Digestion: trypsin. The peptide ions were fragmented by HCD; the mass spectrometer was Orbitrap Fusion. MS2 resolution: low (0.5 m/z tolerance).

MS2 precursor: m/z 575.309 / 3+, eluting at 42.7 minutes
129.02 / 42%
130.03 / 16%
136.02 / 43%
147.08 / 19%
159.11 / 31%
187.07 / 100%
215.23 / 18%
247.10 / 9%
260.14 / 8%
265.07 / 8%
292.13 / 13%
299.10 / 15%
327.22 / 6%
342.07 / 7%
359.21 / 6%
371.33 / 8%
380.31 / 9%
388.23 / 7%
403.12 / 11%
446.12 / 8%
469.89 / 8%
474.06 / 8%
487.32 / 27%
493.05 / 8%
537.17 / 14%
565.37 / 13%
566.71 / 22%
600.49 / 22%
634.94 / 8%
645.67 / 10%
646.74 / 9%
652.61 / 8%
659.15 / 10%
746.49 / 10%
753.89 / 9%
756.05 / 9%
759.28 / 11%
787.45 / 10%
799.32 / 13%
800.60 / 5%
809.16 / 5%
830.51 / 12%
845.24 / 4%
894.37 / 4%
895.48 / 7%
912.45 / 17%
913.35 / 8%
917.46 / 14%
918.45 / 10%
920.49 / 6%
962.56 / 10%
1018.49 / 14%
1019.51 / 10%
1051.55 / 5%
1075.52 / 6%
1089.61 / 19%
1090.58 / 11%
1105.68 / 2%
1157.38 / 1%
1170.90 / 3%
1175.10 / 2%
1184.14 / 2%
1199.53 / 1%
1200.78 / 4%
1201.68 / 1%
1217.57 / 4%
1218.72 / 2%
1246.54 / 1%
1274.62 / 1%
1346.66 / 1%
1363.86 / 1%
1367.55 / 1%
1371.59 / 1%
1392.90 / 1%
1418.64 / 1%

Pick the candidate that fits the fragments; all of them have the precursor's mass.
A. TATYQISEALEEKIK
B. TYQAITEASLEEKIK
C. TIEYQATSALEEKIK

Choose C, TIEYQATSALEEKIK. Ion types: b and y; matched: 9 for A, 8 for B and 14 for C.

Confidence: firm, 99%
Peak identities: 129.02 = y1-H2O, 136.02 = Imm-Y, 147.08 = y1, 187.07 = a2, 215.23 = b2, 260.14 = y2, 380.31 = y6++, 388.23 = y3, 600.49 = y11-H2O++, 746.49 = y13-H2O++, 830.51 = y7, 894.37 = b8, 917.46 = y8, 918.45 = y8 isotope, 1018.49 = y9, 1019.51 = y9 isotope, 1089.61 = y10, 1090.58 = y10 isotope, 1217.57 = y11, 1218.72 = y11 isotope